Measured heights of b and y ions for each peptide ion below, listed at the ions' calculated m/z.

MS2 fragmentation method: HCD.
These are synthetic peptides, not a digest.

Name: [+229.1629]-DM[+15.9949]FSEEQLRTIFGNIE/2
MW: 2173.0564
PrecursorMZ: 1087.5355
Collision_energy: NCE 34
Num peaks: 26
148.060 3 y1+
261.145 8 y2+
345.197 100 b1+
375.187 2 y3+
492.233 11 b2+
579.277 5 y5+
639.301 6 b3+
691.335 5 b9++
726.333 7 b4+
741.858 2 b10++
798.400 4 b11++
855.376 8 b5+
871.935 3 b12++
900.445 3 b13++
949.510 12 y8+
957.467 17 b14++
984.418 5 b6+
1014.009 4 b15++
1062.594 8 y9+
1112.477 9 b7+
1190.653 15 y10+
1225.561 4 b8+
1319.695 14 y11+
1448.738 9 y12+
1535.770 14 y13+
1682.838 11 y14+

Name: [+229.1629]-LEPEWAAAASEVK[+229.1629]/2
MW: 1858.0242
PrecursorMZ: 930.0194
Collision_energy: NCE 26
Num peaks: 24
343.254 22 b1+
376.276 29 y1+
472.297 100 b2+
475.344 18 y2+
604.387 6 y3+
691.419 12 y4+
694.375 6 y11++
698.392 16 b4+
758.896 6 y12++
762.456 14 y5+
833.493 14 y6+
884.472 11 b5+
904.530 18 y7+
955.509 15 b6+
975.567 14 y8+
1026.546 7 b7+
1097.583 6 b8+
1161.646 10 y9+
1168.620 6 b9+
1255.652 2 b10+
1384.695 6 b11+
1387.742 35 y11+
1483.763 4 b12+
1516.785 5 y12+

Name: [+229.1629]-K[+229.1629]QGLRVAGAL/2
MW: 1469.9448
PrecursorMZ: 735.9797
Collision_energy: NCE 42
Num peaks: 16
132.102 33 y1+
203.139 22 y2+
260.160 4 y3+
331.198 7 y4+
521.350 100 b5++
570.885 19 b6++
586.367 26 y6+
587.428 59 b1+
606.403 22 b7++
634.914 44 b8++
670.432 26 b9++
699.451 19 y7+
715.487 30 b2+
756.473 48 y8+
772.508 19 b3+
884.531 52 y9+

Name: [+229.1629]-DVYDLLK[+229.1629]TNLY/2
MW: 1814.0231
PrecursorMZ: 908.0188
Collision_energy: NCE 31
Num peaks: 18
295.165 2 y2+
345.197 43 b1+
444.266 29 b2+
607.329 18 b3+
653.395 46 b7++
703.918 26 b8++
722.356 96 b4+
760.940 100 b9++
817.482 90 b10++
835.440 29 b5+
867.514 34 y5+
948.524 33 b6+
980.598 21 y6+
1093.682 54 y7+
1208.709 17 y8+
1305.782 5 b7+
1371.772 23 y9+
1470.841 12 y10+

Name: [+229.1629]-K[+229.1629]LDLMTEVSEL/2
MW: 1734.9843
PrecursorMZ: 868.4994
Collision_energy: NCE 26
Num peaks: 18
261.145 2 y2+
348.177 5 y3+
447.245 2 y4+
530.335 10 b5++
580.859 11 b6++
587.428 3 b1+
645.381 92 b7++
694.915 100 b8++
700.512 1 b2+
738.431 54 b9++
802.952 61 b10++
815.539 9 b3+
921.460 1 y8+
928.623 3 b4+
1059.664 4 b5+
1160.711 2 b6+
1289.754 6 b7+
1388.822 5 b8+

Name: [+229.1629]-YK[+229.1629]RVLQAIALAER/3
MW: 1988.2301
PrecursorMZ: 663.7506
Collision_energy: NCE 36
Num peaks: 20
175.119 100 y1+
375.199 2 y3+
393.234 5 b1+
453.800 12 b3++
488.283 2 y4+
503.334 5 b4++
559.320 7 y5+
559.876 5 b5++
620.380 2 y11++
623.905 12 b6++
659.424 24 b7++
672.404 10 y6+
715.966 29 b8++
751.485 68 b9++
808.027 39 b10++
843.545 27 b11++
871.500 7 y8+
908.066 59 b12++
984.584 7 y9+
1083.652 5 y10+

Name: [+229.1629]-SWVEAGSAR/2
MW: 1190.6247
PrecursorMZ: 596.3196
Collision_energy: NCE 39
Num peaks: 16
175.119 100 y1+
246.156 10 y2+
317.202 61 b1+
333.188 4 y3+
390.210 10 y4+
461.247 70 y5+
503.282 40 b2+
590.289 20 y6+
602.350 38 b3+
689.358 17 y7+
731.393 46 b4+
802.430 14 b5+
859.451 17 b6+
875.437 19 y8+
946.483 14 b7+
1017.520 13 b8+

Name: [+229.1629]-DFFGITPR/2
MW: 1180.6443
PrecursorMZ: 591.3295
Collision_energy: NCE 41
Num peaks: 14
175.119 60 y1+
272.172 38 y2+
345.197 62 b1+
373.219 8 y3+
419.235 2 y7++
486.303 2 y4+
492.266 37 b2+
543.325 12 y5+
639.334 26 b3+
690.393 12 y6+
696.355 100 b4+
809.440 37 b5+
837.462 47 y7+
910.487 12 b6+

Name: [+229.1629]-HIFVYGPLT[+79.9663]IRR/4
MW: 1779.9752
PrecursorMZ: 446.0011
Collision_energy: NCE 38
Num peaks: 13
166.114 1 y2++
175.119 20 y1+
184.118 5 b1++
222.656 7 y3++
240.660 5 b2++
314.194 8 b3++
331.220 2 y2+
363.729 2 b4++
367.229 100 b1+
444.304 2 y3+
480.313 66 b2+
627.382 26 b3+
726.450 6 b4+

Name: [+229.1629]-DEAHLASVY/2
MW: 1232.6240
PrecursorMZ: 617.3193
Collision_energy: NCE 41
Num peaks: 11
182.081 3 y1+
281.150 1 y2+
341.672 76 b4++
345.197 8 b1+
398.214 10 b5++
433.732 4 b6++
474.240 31 b2+
477.248 1 b7++
545.277 100 b3+
682.336 28 b4+
795.420 1 b5+

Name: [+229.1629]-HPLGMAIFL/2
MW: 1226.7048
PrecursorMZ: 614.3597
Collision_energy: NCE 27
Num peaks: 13
279.170 27 y2+
317.697 3 b4++
367.229 5 b1+
383.218 13 b5++
392.254 1 y3+
418.736 100 b6++
475.278 38 b7++
548.812 8 b8++
577.366 2 b3+
634.387 1 b4+
765.428 3 b5+
836.465 13 b6+
949.549 16 b7+